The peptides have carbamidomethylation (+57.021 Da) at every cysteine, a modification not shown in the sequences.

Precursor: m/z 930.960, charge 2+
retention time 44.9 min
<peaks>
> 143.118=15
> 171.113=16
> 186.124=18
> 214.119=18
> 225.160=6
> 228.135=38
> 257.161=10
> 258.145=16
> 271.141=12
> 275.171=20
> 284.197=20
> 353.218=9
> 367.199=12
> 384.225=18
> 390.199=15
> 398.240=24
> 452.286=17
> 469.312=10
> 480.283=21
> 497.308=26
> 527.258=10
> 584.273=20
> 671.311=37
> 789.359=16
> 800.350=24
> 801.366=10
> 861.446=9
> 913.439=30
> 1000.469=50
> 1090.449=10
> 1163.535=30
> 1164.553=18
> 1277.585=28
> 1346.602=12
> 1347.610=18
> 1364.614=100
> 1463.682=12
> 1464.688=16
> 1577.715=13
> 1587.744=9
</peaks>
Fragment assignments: 143.12 is a(2); 171.11 is b(2); 186.12 is internal NV-CO; 214.12 is internal NV; 228.14 is internal IN; 257.16 is y(2)-H2O; 258.15 is y(2)-NH3; 275.17 is y(2); 284.20 is b(3); 390.20 is y(3); 398.24 is b(4); 469.31 is a(5); 480.28 is b(5)-NH3; 497.31 is b(5); 527.26 is y(4); 584.27 is y(5); 671.31 is y(6); 789.36 is y(14)++; 800.35 is y(7); 861.45 is b(8); 913.44 is y(8); 1000.47 is y(9); 1163.54 is y(10); 1277.59 is y(11); 1346.60 is y(12)-H2O; 1347.61 is y(12)-H2O isotope; 1364.61 is y(12); 1463.68 is y(13); 1464.69 is y(13) isotope; 1577.72 is y(14)
Suggested sequence: GLINVSNYSLESGHDQK, probability 99%
Modifications: none; Monoisotopic mass: 1859.9014 Da; Share of listed intensity explained: 85%; Cleavages seen: 14 of 16; Protein's organism: Homo sapiens; Measured neutral mass: 1859.905 Da

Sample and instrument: The sample is from Homo sapiens. Fragmentation by HCD.